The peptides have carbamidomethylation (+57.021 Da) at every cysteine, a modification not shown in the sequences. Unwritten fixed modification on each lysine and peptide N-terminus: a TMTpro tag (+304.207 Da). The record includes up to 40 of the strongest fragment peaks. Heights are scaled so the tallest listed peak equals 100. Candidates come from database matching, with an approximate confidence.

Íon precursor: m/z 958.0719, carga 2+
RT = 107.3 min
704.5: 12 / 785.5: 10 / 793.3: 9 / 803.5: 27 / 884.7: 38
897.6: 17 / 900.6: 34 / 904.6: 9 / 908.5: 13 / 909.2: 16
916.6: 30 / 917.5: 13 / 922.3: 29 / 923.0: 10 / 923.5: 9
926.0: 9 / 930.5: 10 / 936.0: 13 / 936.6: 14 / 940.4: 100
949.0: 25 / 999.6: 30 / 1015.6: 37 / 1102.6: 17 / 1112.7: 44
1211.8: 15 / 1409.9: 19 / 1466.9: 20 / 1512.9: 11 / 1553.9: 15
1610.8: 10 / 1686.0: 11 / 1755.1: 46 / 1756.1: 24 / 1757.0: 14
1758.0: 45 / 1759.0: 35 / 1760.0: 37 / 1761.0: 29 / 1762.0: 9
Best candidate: GSGPTVIVSPLLALMR (99%)
Calculated mass: 1914.1297 Da
Explained intensity: 38%
Backbone bonds with an ion: 8 of 15
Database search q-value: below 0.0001
Protein: DNA 3'-5' helicase (KY5_5947c, A0A291QHP7)
Taxon: Streptomyces formicae
Precursor neutral mass: 1914.129 Da
Residues whose order the peaks leave open: P4-T5, P10-R16
Annotated peaks: 704.5 = b5, 785.5 = b6-H2O, 803.5 = b6, 900.6 = y8, 916.6 = b7, 917.5 = b7 iso1, 949.0 = prec-H2O++, 999.6 = y9, 1015.6 = b8, 1102.6 = b9, 1112.7 = y10, 1211.8 = y11, 1409.9 = y13, 1466.9 = y14, 1553.9 = y15

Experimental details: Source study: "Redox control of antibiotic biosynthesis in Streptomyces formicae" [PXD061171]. Sample from Streptomyces formicae. Conditions of this sample: material: whole-cell biomass; medium: SFM agar; time: 5 days growth. The protein sample was treated with trypsin for digestion. Fragmentation by CID; spectra measured on Orbitrap Eclipse. MS2 resolution: low (0.5 m/z tolerance).